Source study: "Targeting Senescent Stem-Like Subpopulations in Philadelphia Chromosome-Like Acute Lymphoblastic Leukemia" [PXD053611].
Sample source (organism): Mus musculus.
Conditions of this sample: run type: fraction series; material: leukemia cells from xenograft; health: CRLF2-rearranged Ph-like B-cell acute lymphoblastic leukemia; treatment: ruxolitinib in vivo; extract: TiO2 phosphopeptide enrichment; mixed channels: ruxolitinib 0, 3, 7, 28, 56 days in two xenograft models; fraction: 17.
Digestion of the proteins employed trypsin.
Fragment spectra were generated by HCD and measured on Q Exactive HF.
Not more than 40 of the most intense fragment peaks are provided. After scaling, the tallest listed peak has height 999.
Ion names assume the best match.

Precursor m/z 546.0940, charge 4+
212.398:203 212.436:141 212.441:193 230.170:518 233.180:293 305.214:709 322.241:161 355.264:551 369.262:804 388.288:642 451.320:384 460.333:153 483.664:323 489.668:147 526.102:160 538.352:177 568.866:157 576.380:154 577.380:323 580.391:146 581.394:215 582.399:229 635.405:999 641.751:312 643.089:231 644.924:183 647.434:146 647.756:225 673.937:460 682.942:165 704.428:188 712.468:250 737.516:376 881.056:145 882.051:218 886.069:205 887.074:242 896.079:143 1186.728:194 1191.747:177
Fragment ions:
305.214 → cleaved tag
369.262 → b1 2+
451.320 → y1
538.352 → y2
568.866 → y5-H3PO4 2+
635.405 → y3
673.937 → y7-H3PO4 2+
704.428 → y4-H3PO4
737.516 → b1
ID: (tmtpro)-K(tmtpro)PIK(tmtpro)S(ph)PSK(tmtpro) (0.99)
Molecular formula: C72[13C]28H174N15[15N]8O26P
Precursor mass error: +1.3 ppm
Backbone bonds with an ion: 4 of 7
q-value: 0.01
Stretches of unproven order: P2-S5